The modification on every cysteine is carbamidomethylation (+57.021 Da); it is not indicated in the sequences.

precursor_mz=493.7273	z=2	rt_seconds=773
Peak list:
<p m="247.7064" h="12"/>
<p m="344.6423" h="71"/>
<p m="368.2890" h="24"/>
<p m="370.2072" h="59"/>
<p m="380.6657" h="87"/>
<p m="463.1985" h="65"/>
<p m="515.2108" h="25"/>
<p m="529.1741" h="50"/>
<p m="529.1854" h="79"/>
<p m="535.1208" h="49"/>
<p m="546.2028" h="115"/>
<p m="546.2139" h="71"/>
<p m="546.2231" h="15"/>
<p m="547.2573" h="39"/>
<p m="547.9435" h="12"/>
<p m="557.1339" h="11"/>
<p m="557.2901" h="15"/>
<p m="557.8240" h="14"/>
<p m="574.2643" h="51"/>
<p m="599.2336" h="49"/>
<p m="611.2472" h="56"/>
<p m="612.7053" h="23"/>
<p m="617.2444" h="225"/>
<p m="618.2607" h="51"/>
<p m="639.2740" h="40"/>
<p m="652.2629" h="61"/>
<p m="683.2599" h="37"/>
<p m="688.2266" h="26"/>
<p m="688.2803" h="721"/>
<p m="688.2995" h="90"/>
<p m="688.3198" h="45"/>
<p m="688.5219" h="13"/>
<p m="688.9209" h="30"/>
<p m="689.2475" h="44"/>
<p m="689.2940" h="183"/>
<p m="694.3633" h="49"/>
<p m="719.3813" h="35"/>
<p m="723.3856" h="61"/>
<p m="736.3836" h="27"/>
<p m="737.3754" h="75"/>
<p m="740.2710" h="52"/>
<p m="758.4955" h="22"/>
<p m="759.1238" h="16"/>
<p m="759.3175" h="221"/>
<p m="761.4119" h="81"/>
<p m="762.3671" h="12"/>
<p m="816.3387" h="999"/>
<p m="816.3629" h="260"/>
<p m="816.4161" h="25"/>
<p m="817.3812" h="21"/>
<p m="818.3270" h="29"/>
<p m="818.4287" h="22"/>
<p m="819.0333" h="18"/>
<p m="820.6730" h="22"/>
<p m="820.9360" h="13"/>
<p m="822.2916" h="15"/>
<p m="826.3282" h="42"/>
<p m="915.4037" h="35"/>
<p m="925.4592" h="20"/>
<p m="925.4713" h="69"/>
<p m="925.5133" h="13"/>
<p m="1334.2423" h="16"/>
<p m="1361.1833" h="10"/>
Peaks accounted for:
546.2028	y4+
617.2444	y5+ +A
688.2803	y6+ +A
344.6423	y6++
759.3175	y7+ +A
816.3387	y8+ +G
915.4037	y9+ +V
370.2072	b5+
529.1854	y4-NH3+
Suggested sequence: AVGAAAY(ph)GAR
Certainty: 0.99
Alternatives: none close
Modifications: phosphorylation on Y7
Matched intensity: 52%
Cleavages seen: 6 of 9
Taxon: Homo sapiens
Residues whose order the peaks leave open: Y7-R10

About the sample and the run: Source species: Homo sapiens. Sample details: strain: HEK293T; material: cell lysate; extract: TiO2 phosphopeptide enrichment. Protease: trypsin.